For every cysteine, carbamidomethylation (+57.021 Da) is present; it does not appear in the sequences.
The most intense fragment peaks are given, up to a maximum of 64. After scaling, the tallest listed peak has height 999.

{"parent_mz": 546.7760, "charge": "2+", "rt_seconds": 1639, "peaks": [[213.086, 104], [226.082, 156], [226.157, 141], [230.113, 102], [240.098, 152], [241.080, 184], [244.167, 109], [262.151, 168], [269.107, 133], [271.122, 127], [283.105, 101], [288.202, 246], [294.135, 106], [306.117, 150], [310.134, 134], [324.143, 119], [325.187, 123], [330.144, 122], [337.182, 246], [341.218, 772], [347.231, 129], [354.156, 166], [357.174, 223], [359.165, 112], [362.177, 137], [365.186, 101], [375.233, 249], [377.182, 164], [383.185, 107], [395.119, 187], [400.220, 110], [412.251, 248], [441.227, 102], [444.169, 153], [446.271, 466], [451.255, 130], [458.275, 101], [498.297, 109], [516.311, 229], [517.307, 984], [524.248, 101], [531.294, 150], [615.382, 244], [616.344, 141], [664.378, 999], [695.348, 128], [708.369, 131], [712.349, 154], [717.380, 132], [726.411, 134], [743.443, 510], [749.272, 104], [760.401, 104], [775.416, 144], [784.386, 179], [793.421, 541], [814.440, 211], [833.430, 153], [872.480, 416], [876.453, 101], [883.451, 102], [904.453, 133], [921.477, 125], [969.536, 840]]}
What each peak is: int(AAS) at 230.113 | b3-NH3 at 283.105 | y2 at 288.202 | y3 at 375.233 | int(FAAS) at 377.182 | y4 at 446.271 | y5 at 517.307 | y6 at 664.378 | y7 at 793.421 | y8-NH3 at 904.453 | y8 at 921.477
Shortlist:
1. GNQEFAASIR	almost certain
Calculated mass: 1091.5360 Da; From protein: SWI/SNF complex component SNF12 homolog (At5g14170, Q9FMT4); Location: 300-309; Protein's organism: Arabidopsis thaliana

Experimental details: Taxon: Arabidopsis thaliana. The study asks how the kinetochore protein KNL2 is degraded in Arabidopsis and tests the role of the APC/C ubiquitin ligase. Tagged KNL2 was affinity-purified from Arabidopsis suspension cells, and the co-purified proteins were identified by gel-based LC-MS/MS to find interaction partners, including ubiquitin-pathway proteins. Experimental condition: extract: IgG bead affinity purification, in-gel tryptic digest. The proteins underwent trypsin digestion. Instrument = maXis.